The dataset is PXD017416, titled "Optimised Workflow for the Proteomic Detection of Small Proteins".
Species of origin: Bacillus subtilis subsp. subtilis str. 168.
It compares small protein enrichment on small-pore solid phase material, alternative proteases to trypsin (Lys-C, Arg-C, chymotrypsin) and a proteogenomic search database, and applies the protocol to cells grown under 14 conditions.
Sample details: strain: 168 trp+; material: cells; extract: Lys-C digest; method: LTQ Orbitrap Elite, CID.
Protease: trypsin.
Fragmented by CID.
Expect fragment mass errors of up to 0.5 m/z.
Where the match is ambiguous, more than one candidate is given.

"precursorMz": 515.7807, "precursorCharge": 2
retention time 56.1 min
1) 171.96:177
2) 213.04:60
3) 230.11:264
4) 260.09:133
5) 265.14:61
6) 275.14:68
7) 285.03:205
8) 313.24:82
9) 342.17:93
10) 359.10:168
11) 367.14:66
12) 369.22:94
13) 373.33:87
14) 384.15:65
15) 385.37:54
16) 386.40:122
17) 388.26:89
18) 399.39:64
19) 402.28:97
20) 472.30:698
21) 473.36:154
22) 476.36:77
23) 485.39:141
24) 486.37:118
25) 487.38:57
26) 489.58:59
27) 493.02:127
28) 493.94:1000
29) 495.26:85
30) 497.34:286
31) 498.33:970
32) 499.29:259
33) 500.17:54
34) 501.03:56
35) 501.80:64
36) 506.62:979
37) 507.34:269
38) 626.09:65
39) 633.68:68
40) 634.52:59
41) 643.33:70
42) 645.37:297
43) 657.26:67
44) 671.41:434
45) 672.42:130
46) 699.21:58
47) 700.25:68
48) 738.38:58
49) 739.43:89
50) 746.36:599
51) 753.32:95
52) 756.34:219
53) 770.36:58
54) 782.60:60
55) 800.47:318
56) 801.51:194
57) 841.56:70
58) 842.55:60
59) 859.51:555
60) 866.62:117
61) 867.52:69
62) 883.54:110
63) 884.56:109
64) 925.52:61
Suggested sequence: [Carbamyl]-QITEQLQK (prob. 90%)
Modifications: carbamylation on the N-terminus | Monoisotopic mass: 1029.5455 Da | Bond coverage: 5 of 7 | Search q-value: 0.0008 | From protein: Large ribosomal subunit protein bL9 (rplI, P37437) | Location: 97-104 | Protein's organism: Bacillus subtilis | Precursor neutral mass: 1029.547 Da
Annotated peaks:
1) 171.96:177 <b(1)>
2) 213.04:60 <unknown>
3) 230.11:264 <unknown>
4) 260.09:133 <unknown>
5) 265.14:61 <unknown>
6) 275.14:68 <y(2)>
7) 285.03:205 <b(2)>
8) 313.24:82 <unknown>
9) 342.17:93 <unknown>
10) 359.10:168 <unknown>
11) 367.14:66 <unknown>
12) 369.22:94 <b(3)-NH3>
13) 373.33:87 <unknown>
14) 384.15:65 <unknown>
15) 385.37:54 <unknown>
16) 386.40:122 <b(3)>
17) 388.26:89 <y(3)>
18) 399.39:64 <unknown>
19) 402.28:97 <unknown>
20) 472.30:698 <unknown>
21) 473.36:154 <unknown>
22) 476.36:77 <unknown>
23) 485.39:141 <unknown>
24) 486.37:118 <unknown>
25) 487.38:57 <unknown>
26) 489.58:59 <unknown>
27) 493.02:127 <unknown>
28) 493.94:1000 <unknown>
29) 495.26:85 <unknown>
30) 497.34:286 <b(4)-H2O>
31) 498.33:970 <unknown>
32) 499.29:259 <unknown>
33) 500.17:54 <unknown>
34) 501.03:56 <unknown>
35) 501.80:64 <unknown>
36) 506.62:979 <prec-H2O^2+>
37) 507.34:269 <unknown>
38) 626.09:65 <b(5)-NH3>
39) 633.68:68 <unknown>
40) 634.52:59 <unknown>
41) 643.33:70 <b(5)>
42) 645.37:297 <y(5)>
43) 657.26:67 <unknown>
44) 671.41:434 <unknown>
45) 672.42:130 <unknown>
46) 699.21:58 <unknown>
47) 700.25:68 <unknown>
48) 738.38:58 <b(6)-H2O>
49) 739.43:89 <b(6)-NH3>
50) 746.36:599 <y(6)>
51) 753.32:95 <unknown>
52) 756.34:219 <b(6)>
53) 770.36:58 <unknown>
54) 782.60:60 <unknown>
55) 800.47:318 <unknown>
56) 801.51:194 <unknown>
57) 841.56:70 <y(7)-H2O>
58) 842.55:60 <unknown>
59) 859.51:555 <y(7)>
60) 866.62:117 <unknown>
61) 867.52:69 <unknown>
62) 883.54:110 <unknown>
63) 884.56:109 <unknown>
64) 925.52:61 <unknown>